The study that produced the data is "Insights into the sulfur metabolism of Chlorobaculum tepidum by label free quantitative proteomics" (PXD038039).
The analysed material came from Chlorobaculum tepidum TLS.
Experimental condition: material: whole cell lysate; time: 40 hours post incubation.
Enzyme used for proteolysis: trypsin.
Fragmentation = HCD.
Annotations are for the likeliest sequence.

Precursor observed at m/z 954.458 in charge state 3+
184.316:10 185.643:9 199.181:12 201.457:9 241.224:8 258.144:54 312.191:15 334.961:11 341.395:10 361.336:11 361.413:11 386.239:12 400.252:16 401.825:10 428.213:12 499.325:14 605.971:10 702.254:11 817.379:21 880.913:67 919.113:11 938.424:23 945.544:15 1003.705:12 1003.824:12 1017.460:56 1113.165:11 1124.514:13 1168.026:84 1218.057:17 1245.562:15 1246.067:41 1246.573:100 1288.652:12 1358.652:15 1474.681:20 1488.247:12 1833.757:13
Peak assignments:
* 817.379 = y7
* 1017.460 = y9
* 1245.562 = y11
* 1358.652 = y12
* 880.913 = y15++
* 938.424 = y16++
* 1124.514 = y20++
* 1168.026 = y21++
* 1246.067 = y23++
* 258.144 = b3
* 1246.573 = y23++ iso1
Ranked matches: {"SGLLGVSGLSDDMRDLLDAEAENEQAR": "strong, 90%"}
Elemental formula: C116H193N35O47S
Backbone bonds with an ion: 10 of 26
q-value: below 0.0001
Protein match: Acetate kinase (ackA, Q8KC99)
Residues: 286-312
Species: Chlorobaculum tepidum